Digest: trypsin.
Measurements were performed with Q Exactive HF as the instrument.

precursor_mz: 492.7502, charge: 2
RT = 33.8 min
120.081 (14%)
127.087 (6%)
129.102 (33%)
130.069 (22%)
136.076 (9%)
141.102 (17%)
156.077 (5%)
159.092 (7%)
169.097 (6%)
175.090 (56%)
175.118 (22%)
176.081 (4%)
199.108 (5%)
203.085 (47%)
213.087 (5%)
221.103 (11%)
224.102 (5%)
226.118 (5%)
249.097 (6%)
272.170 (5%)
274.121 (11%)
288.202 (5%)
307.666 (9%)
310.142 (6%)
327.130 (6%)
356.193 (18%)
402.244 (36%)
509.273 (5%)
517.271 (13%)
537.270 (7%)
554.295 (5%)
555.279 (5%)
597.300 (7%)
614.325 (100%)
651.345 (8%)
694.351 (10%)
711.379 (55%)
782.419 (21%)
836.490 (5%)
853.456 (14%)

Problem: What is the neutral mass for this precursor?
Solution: The value is 983.486 Da, the product of (m/z − 1.00728) and 2.

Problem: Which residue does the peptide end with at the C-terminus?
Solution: R = arginine.

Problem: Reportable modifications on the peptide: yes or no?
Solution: None to report.

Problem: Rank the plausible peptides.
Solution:
1. MAAPPDNLR	0.99

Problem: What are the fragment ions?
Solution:
* 175.12 = y1
* 288.20 = y2
* 402.24 = y3
* 517.27 = y4
* 614.33 = y5
* 307.67 = y5²⁺
* 711.38 = y6
* 356.19 = y6²⁺
* 782.42 = y7
* 853.46 = y8
* 203.09 = b2
* 274.12 = b3
* 597.30 = y5-NH3
* 694.35 = y6-NH3
* 175.09 = a2
* 141.10 = internal-AP-CO
* 169.10 = internal-AP
* 213.09 = internal-PD
* 310.14 = internal-PPD
* 327.13 = internal-PDN
* 537.27 = internal-PPDNL

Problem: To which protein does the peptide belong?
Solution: chitinase (CNMCM8927_000900, A0AAN5YJ33, Aspergillus lentulus), residues 289 to 297; the same sequence is also encoded elsewhere (other genes: 4).